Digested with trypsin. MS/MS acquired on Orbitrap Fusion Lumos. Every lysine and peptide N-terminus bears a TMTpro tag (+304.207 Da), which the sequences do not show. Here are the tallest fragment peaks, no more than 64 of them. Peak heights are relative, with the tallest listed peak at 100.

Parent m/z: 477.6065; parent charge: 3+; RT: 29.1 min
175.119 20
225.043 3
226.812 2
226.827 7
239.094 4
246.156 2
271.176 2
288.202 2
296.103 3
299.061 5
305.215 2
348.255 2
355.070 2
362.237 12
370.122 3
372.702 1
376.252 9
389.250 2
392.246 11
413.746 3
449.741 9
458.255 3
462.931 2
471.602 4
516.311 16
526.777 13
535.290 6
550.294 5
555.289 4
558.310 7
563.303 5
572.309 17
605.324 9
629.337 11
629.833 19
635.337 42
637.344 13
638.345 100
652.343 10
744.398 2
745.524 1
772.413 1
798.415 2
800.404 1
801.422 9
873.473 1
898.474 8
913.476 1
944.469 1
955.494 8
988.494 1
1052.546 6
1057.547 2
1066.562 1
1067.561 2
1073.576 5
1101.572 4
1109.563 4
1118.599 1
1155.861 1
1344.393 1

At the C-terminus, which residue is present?
That is arginine (R).

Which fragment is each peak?
175.119	y_1
288.202	y_2
389.250	y_3
605.324	y_5
458.255	y_8++
535.290	y_10++
362.237	b_1
516.311	b_3
413.746	b_6++
572.309	b_9++
271.176	y_2-NH3
744.398	y_6-NH3
372.702	y_6-NH3++
801.422	y_7-NH3
898.474	y_8-NH3
449.741	y_8-NH3++
955.494	y_9-NH3
1052.546	y_10-NH3
526.777	y_10-NH3++
563.303	b_9-H2O++
471.602	p-H2O+++
305.215	whole tag

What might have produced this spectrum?
* GPGPGRESTIR	99%